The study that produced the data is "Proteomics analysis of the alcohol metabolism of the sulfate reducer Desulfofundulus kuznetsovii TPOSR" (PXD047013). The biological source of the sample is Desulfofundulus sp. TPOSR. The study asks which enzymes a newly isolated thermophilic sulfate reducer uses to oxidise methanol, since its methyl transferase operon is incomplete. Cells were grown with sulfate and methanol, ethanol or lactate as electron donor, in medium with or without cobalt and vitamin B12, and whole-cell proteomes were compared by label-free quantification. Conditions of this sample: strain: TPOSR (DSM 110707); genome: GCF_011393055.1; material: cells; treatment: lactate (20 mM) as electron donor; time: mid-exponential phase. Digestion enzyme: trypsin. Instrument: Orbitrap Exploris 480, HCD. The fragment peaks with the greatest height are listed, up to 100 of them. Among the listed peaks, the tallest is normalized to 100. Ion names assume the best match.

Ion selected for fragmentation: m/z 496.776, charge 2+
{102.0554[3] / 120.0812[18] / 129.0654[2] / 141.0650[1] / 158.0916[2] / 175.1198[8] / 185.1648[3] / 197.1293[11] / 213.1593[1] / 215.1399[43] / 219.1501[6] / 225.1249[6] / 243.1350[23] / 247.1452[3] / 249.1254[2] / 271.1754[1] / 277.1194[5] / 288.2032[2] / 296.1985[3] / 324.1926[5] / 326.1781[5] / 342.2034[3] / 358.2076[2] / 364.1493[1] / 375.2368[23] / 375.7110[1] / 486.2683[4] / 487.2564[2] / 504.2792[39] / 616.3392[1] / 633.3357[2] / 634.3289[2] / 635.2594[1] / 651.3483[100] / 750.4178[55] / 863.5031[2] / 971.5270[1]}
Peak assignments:
102.06,a1
120.08,F immonium
158.09,y1-17
175.12,y1
185.16,int LV-28
213.16,int LV
215.14,a2
219.15,int VF-28
225.12,b2-18
243.14,b2
247.15,int VF
249.13,int FE-28
271.18,y2-17
277.12,int FE
288.20,y2
324.19,b3-18
326.18,y5^2+
342.20,b3
358.21,y3-17
364.15,int FES
375.24,y3
375.71,y6^2+
486.27,y4-18
487.26,y4-17
504.28,y4
633.34,y5-18
651.35,y5
750.42,y6
863.50,y7
Sequence: ELVFESLR
Chance of being right: 99%
Mods: none | Formula: C45H73N11O14 | Share of listed intensity explained: 94% | Bonds covered: 7 of 7 | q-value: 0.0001 | Source protein: DNA-binding transcriptional regulator, GntR family (SAMN02745219_00758, A0A1M6CUF7) | Location: 19-26 | Precursor neutral mass: 991.537 Da | Order not shown by the fragments: none